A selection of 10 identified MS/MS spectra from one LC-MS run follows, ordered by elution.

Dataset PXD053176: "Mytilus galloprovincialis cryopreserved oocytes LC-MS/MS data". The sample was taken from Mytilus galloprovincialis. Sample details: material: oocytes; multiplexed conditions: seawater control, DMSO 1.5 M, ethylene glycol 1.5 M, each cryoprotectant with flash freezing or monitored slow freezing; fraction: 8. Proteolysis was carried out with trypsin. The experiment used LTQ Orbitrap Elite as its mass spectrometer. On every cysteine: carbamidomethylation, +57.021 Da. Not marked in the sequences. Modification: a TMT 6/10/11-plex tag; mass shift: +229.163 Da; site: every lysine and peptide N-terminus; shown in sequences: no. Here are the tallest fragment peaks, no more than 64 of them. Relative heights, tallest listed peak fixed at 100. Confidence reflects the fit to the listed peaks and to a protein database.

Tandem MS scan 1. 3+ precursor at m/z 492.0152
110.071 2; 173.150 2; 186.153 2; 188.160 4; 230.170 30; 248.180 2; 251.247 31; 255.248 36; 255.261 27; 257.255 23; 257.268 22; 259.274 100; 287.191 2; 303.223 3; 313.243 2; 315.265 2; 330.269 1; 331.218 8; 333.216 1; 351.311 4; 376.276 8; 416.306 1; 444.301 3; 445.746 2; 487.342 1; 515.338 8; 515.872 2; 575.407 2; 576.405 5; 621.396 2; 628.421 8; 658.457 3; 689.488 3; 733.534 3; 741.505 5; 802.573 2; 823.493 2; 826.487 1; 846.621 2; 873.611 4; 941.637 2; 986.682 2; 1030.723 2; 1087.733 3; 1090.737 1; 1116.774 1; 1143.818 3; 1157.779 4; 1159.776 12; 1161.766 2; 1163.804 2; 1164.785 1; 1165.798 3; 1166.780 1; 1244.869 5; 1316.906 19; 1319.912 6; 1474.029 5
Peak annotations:
* 230.170 = tag ion
* 515.338 = b3
* 376.276 = y1
* 628.421 = b4
* 331.218 = b1
* 1474.029 = prec
* 741.505 = b5
* 444.301 = b2
* 1143.818 = y6
* 303.223 = a1
* 733.534 = y2
* 515.872 = y5²⁺
* 846.621 = y3
* 487.342 = a3
* 416.306 = a2
Suggested sequence: TLALLKK
Certainty: fairly high, 90%

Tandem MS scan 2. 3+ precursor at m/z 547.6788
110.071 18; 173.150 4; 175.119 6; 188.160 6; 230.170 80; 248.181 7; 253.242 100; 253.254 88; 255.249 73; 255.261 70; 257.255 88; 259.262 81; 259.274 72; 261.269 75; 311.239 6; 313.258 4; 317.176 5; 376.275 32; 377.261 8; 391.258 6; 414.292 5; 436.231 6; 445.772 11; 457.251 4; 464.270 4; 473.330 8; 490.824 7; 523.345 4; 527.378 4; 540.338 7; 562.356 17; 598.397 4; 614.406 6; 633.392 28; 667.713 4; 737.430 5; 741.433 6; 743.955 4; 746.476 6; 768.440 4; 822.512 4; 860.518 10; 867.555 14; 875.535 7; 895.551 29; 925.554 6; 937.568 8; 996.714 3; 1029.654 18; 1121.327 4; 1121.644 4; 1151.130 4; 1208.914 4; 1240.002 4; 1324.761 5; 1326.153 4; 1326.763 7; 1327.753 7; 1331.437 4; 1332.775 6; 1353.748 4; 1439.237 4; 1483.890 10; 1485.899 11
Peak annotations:
* 230.170 = tag ion
* 376.275 = y1
* 895.551 = b4
* 633.392 = y3
* 110.071 = H immonium
* 562.356 = y2
* 867.555 = a4
* 860.518 = y5
* 540.338 = b6²⁺
* 746.476 = y4
* 391.258 = b3²⁺
Suggested sequence: GKHNIAWK
Certainty: fairly high, 90%

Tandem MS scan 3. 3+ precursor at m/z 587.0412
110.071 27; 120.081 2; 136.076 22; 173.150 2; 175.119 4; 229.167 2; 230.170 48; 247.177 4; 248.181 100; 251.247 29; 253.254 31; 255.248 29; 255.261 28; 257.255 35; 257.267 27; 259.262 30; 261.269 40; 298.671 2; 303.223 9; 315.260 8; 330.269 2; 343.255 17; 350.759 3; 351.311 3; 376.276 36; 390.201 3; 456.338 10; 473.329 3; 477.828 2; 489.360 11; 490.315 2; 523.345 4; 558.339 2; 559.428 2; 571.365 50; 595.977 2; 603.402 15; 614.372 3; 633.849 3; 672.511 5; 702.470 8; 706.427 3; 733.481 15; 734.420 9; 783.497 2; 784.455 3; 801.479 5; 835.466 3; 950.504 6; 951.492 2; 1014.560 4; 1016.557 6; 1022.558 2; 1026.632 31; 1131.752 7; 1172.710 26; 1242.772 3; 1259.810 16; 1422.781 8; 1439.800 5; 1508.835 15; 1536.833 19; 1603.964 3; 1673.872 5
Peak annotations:
* 230.170 = tag ion
* 376.276 = y1
* 1026.632 = b5
* 733.481 = y4
* 672.511 = a2
* 523.345 = y2
* 350.759 = b2²⁺
* 559.428 = a1
* 120.081 = F immonium
Suggested sequence: KLPNDPLFK
Certainty: fairly high, 85%

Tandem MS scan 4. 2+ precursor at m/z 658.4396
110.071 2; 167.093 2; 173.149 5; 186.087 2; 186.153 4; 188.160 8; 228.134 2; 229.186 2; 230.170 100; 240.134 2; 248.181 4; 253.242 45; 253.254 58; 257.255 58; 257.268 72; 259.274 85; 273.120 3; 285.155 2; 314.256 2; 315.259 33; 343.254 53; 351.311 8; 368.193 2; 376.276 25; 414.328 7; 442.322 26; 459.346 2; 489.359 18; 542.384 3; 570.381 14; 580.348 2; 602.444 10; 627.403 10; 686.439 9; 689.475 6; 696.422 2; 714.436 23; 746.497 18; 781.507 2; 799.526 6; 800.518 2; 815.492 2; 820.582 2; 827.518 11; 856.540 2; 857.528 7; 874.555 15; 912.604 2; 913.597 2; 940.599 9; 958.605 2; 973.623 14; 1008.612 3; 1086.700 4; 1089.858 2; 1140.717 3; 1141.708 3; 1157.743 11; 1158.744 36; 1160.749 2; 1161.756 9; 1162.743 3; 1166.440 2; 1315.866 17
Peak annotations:
* 230.170 = tag ion
* 343.254 = b1
* 315.259 = a1
* 442.322 = b2
* 376.276 = y1
* 714.436 = b5
* 489.359 = y2
* 746.497 = y5
* 1315.866 = prec
* 874.555 = y6
* 570.381 = b3
* 973.623 = y7
* 827.518 = b6
* 627.403 = b4
* 602.444 = y3
* 686.439 = a5
* 940.599 = b7
* 414.328 = a2
* 857.528 = y6-NH3
* 689.475 = y4
* 799.526 = a6
* 542.384 = a3
* 273.120 = int(QGS)
* 696.422 = b5-H2O
* 856.540 = y6-H2O
* 912.604 = a7
* 285.155 = int(VQG)
Suggested sequence: LVQGSLLK
Certainty: high, 99%

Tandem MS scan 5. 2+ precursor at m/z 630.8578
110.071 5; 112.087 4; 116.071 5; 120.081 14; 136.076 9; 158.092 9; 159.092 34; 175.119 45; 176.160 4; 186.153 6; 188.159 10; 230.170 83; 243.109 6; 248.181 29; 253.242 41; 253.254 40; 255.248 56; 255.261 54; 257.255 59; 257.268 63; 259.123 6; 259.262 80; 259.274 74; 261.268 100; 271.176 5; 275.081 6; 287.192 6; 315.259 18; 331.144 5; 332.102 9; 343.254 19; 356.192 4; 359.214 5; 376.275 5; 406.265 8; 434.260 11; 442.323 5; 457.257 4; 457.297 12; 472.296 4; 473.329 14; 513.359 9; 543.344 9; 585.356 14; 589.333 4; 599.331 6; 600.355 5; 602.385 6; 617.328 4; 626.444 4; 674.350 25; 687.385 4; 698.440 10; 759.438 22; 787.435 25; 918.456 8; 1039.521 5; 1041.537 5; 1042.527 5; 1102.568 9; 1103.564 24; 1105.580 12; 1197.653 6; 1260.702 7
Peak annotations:
* 230.170 = tag ion
* 175.119 = y1
* 159.092 = W immonium
* 674.350 = b4
* 787.435 = b5
* 759.438 = a5
* 343.254 = b1
* 315.259 = a1
* 457.297 = b2
* 158.092 = y1-NH3
* 918.456 = y7
* 1260.702 = prec
* 271.176 = y2-NH3
* 112.087 = R-NH3 immonium
* 457.257 = y3-NH3
* 617.328 = b3
* 589.333 = a3
Suggested sequence: LNCGLWIR
Certainty: high, 99%

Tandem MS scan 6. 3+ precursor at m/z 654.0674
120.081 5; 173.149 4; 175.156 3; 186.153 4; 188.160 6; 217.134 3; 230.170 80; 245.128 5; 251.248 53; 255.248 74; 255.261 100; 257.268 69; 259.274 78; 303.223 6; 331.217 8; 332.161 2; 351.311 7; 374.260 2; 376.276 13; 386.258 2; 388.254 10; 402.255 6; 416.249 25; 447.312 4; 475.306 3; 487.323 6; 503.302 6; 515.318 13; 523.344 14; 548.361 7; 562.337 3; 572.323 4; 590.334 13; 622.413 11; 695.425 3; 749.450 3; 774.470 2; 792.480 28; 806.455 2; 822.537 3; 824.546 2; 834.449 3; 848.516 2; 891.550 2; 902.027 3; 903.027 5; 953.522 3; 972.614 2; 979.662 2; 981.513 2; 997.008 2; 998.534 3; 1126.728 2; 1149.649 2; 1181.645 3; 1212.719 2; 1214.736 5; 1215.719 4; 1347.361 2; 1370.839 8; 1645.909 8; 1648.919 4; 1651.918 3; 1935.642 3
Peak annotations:
* 230.170 = tag ion
* 523.344 = y2
* 590.334 = b4
* 376.276 = y1
* 622.413 = y3
* 1370.839 = y7
* 331.217 = b1
* 503.302 = b3
* 303.223 = a1
* 402.255 = b2
* 120.081 = F immonium
* 572.323 = b4-H2O
* 562.337 = a4
* 834.449 = b6
* 475.306 = a3
* 953.522 = a7
* 1126.728 = y5
* 806.455 = a6
* 981.513 = b7
* 374.260 = a2
* 979.662 = y4
Suggested sequence: TATSPFFKVFK
Certainty: fairly high, 90%
Looks chimeric with: WVPFTAK, 2+, precursor 653.90. Ions: y2 447.312, b2 515.318, y3 548.361, y4 695.425, y5 792.480, y6 891.550

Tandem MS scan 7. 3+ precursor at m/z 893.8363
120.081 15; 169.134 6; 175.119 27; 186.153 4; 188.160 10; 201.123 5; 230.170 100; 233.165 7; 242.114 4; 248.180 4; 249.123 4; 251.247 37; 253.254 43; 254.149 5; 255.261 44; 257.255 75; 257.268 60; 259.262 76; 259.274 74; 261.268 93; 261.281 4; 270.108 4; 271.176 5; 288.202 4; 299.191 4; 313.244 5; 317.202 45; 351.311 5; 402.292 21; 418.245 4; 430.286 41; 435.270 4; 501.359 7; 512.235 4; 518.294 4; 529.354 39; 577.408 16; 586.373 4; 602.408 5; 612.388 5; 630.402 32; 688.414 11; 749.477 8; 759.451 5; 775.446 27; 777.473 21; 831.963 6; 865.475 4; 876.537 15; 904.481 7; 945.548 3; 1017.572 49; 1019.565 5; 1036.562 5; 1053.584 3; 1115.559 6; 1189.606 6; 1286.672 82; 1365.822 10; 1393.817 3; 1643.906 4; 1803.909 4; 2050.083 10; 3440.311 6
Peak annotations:
* 230.170 = tag ion
* 1286.672 = y12
* 1017.572 = y9
* 317.202 = b1
* 430.286 = b2
* 529.354 = b3
* 630.402 = b4
* 775.446 = y7
* 175.119 = y1
* 777.473 = b5
* 402.292 = a2
* 876.537 = b6
* 120.081 = F immonium
* 688.414 = y6
* 2050.083 = y16
* 1365.822 = a8
* 749.477 = a5
* 501.359 = a3
* 904.481 = y8
* 831.963 = b11²⁺
* 1115.559 = y10-NH3
* 1189.606 = y11
* 759.451 = b5-H2O
* 271.176 = y2-NH3
* 612.388 = b4-H2O
* 1036.562 = b7
* 254.149 = int(GPV)
* 602.408 = a4
* 201.123 = int(VT)
* 418.245 = y3-NH3
* 249.123 = int(TF)
* 270.108 = int(PGD)
* 435.270 = y3
* 288.202 = y2
* 518.294 = int(CK)
* 512.235 = int(PGDLE)
* 242.114 = int(SGP)
* 1393.817 = b8
Suggested sequence: SIVTFVCKPGDLESGPVFIR
Certainty: high, 99%

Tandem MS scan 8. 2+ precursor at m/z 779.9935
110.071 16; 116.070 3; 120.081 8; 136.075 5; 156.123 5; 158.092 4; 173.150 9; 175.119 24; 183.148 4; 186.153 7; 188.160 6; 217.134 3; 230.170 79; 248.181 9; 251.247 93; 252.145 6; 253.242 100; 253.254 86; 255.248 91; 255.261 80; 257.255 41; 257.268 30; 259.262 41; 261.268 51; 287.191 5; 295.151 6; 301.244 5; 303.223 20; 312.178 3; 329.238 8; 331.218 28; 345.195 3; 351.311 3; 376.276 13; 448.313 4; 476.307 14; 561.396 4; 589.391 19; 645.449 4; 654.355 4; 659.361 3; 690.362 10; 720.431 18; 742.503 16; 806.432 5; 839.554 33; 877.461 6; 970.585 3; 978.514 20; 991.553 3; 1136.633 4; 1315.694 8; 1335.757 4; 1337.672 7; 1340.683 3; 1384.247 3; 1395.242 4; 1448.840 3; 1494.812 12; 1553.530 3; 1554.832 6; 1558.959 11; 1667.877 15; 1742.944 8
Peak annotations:
* 230.170 = tag ion
* 839.554 = y6
* 589.391 = b3
* 720.431 = b4
* 742.503 = y5
* 476.307 = b2
* 376.276 = y1
* 329.238 = b1
* 120.081 = F immonium
* 301.244 = a1
* 561.396 = a3
* 448.313 = a2
* 645.449 = y4
Suggested sequence: VFLMPPGLVK
Certainty: fairly high, 90%
Looks chimeric with: TPFDKMEVFNIKTAFFTVHR, 4+, precursor 779.69. Ions: y1 175.119, y2 312.178, y5 659.361, b4 690.362, y6 806.432, y7 877.461, y8 978.514, b10 1667.877

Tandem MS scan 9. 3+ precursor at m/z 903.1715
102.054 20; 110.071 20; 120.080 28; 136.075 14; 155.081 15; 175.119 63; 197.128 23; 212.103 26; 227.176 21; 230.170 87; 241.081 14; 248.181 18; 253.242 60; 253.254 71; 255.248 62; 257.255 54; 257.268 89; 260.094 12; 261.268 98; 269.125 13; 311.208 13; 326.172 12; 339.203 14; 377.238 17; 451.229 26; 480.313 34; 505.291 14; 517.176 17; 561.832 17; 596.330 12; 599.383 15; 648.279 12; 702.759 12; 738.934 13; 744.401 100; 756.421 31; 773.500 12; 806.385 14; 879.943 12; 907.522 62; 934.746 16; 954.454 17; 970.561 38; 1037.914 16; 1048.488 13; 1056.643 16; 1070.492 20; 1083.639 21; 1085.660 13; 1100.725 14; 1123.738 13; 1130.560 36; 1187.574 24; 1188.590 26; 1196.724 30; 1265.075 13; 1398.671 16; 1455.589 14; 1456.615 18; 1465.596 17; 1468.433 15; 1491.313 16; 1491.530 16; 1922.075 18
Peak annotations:
* 744.401 = y8
* 230.170 = tag ion
* 175.119 = y1
* 970.561 = y10
* 1130.560 = b8
* 480.313 = b2
* 756.421 = b4
* 1196.724 = y12
* 120.080 = F immonium
* 1187.574 = b9
* 1083.639 = y11
* 102.054 = E immonium
* 110.071 = H immonium
* 1398.671 = b11
* 599.383 = a3
* 339.203 = int(LPGA)
* 269.125 = int(GPN)
Suggested sequence: LHFETTGDGPNIILLLPGALGSSR
Certainty: fairly high, 90%

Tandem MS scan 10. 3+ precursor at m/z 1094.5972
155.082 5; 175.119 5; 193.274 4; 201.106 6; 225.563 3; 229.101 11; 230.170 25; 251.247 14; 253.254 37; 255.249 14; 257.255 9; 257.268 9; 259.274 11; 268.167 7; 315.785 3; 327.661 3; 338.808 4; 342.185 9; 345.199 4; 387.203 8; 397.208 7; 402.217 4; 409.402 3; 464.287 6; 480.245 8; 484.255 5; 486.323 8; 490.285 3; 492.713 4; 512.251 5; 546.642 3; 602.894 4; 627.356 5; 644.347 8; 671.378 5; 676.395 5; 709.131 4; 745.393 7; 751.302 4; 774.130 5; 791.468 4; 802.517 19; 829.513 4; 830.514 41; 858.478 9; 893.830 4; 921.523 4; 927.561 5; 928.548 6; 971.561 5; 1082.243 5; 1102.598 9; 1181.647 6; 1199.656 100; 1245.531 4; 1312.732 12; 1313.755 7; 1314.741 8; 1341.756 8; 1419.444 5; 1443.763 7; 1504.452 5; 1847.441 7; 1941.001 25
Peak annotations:
* 1199.656 = y11
* 830.514 = b4
* 230.170 = tag ion
* 1941.001 = y18
* 802.517 = a4
* 1312.732 = y12
* 229.101 = int(PM)
* 858.478 = y8
* 1102.598 = y10
* 342.185 = y3-H2O
* 644.347 = y6
* 486.323 = int(GAK)
* 1341.756 = b9
* 397.208 = int(PGLE)
* 1313.755 = a9
* 268.167 = int(PGL)
* 1443.763 = y13
* 745.393 = y7
* 201.106 = int(PM-CO)
* 1181.647 = y11-H2O
* 464.287 = b5²⁺
* 671.378 = b9²⁺
* 155.082 = int(PG)
* 512.251 = int(PPPGY)
* 971.561 = y9
* 927.561 = b5
* 627.356 = int(PMLLTA)
* 175.119 = y1
* 345.199 = b1
* 402.217 = b2
Suggested sequence: DGAKPPPGYPGLETMLPMLLTAVNQGR
Certainty: high, 99%